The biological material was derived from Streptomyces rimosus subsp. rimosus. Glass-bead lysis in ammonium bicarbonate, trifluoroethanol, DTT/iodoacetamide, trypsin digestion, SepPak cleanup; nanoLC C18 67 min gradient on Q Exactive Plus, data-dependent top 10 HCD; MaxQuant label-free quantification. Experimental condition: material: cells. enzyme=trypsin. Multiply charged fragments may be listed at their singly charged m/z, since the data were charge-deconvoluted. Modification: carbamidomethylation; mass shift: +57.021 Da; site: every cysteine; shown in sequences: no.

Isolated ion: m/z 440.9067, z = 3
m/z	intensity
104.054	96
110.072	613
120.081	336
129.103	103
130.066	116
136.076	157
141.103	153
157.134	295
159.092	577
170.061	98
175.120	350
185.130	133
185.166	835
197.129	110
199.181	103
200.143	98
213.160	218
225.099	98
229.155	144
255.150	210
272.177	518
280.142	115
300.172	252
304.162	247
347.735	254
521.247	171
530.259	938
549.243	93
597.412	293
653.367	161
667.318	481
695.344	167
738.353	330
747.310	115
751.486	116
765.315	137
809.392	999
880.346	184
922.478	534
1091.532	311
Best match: VLWLAAHPEER 0.99
Mods: none; Molecular formula: C61H93N17O16; Monoisotopic mass: 1319.6986 Da; Share of listed intensity explained: 69%; Bonds covered: 8 of 10; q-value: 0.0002; Taxon: Streptomyces rimosus
Assignments:
- 110.072: imm H
- 157.134: internal LA-CO
- 159.092: imm W
- 175.120: y(1)
- 185.130: internal LA
- 185.166: a(2)
- 213.160: b(2)
- 272.177: internal LW-CO
- 280.142: internal AAH
- 300.172: internal LW
- 304.162: y(2)
- 530.259: y(4)
- 667.318: y(5)
- 738.353: y(6)
- 809.392: y(7)
- 922.478: y(8)
- 1091.532: y(9)-NH3